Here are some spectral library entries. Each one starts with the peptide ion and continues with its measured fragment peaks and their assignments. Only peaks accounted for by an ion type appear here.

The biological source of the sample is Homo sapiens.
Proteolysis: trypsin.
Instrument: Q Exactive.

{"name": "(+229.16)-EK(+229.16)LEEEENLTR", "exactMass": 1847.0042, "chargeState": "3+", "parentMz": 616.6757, "mz_values": [112.087,158.092,175.119,230.170,259.140,276.166,331.217,358.739,359.212,389.250,415.280,479.802,486.266,503.293,544.323,608.844,632.336,673.366,721.876,730.386,745.405,761.378,890.419,1019.464,1132.546], "intensity_values": [99,218,642,1000,141,70,127,79,188,51,82,221,73,191,203,292,148,268,43,266,59,138,128,109,101], "ann": ["imm(R-NH3)","y1-NH3","y1","whole tag","y2-NH3","y2","a1","b2++","b1","y3","b3++","b4++","y4-NH3","y4","b5++","b6++","y5","b7++","b8-NH3++","b8++","y10++","y6","y7","y8","y9"]}
P(correct): 0.99

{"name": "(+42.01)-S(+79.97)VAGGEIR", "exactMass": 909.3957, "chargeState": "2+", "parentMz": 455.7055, "mz_values": [112.086,157.108,158.092,175.119,186.087,211.107,244.093,271.176,288.202,315.129,357.175,400.219,531.288,602.325], "intensity_values": [97,34,250,717,96,630,222,272,663,205,39,62,535,1000], "ann": ["imm(R-NH3)","y1-H2O","y1-NH3","y1","int AGG","b2-H3PO4","int GGE","y2-NH3","y2","int AGGE","int GGEI","y3-NH3","y5","y6"]}
P(correct): 0.99

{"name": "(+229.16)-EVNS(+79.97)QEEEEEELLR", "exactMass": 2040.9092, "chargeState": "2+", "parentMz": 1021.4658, "mz_values": [112.086,157.108,158.092,175.119,230.170,271.176,288.202,331.218,359.212,401.287,430.287,458.281,530.324,572.324,641.346,659.370,769.403,788.413,898.443,899.443,917.456,1027.486], "intensity_values": [73,58,261,1000,869,116,147,410,791,120,155,277,75,201,134,132,93,91,58,81,80,91], "ann": ["imm(R-NH3)","y1-H2O","y1-NH3","y1","whole tag","y2-NH3","y2","a1","b1","y3","a2","b2","y4","b3","b4-H3PO4","y5","b5-H3PO4","y6","b6-H3PO4","y7-H2O","y7","b7-H3PO4"]}
P(correct): 0.99